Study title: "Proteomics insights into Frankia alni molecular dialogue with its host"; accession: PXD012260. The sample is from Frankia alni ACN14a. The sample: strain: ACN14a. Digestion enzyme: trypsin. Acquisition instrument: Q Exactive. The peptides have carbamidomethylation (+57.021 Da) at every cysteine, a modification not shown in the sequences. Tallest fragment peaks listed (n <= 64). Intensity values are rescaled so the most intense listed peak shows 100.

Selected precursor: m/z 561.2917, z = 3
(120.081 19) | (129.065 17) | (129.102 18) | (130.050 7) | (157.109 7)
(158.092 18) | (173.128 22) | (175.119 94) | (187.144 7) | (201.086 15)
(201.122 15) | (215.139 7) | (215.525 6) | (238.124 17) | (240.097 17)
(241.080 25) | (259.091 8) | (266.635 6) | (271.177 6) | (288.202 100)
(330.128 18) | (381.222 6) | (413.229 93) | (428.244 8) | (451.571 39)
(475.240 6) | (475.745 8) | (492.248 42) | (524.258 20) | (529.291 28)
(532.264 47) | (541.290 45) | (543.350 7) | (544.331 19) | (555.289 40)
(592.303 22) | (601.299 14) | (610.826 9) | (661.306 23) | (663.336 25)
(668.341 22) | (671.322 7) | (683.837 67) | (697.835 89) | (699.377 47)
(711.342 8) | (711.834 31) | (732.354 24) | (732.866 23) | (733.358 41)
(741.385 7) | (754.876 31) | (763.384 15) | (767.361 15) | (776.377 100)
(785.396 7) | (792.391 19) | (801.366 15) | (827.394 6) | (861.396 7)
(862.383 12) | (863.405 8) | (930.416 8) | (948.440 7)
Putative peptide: LSEDRPERPANELR
How sure: strong, 90%
Other possibilities: none
Calculated monoisotopic mass: 1680.8543 Da
Error: -0.6 ppm
Matched intensity: 51%
Cleavages seen: 7 of 13
Protein match: Uncharacterized protein (FRAAL1727, Q0RPZ9)
Residues: 276-289
Organism: Frankia alni
Stretches of unproven order: L1-S2, D4-R5, P6-E7, P9-E12
Assignments: y(1)-H2O (157.109), y(1)-NH3 (158.092), a(2) (173.128), y(1) (175.119), b(2) (201.122), y(2)-NH3 (271.177), y(2) (288.202), y(7)²⁺ (428.244), y(11)³⁺ (451.571), b(8)²⁺ (492.248), b(9)-NH3²⁺ (532.264), y(9)²⁺ (541.290), prec-H2O³⁺ (555.289), b(5) (601.299), y(10)-NH3²⁺ (610.826), y(11)-NH3²⁺ (668.341), b(12)²⁺ (697.835), y(6) (699.377), y(12)-NH3²⁺ (732.866), y(13)-NH3²⁺ (776.377), b(7) (827.394)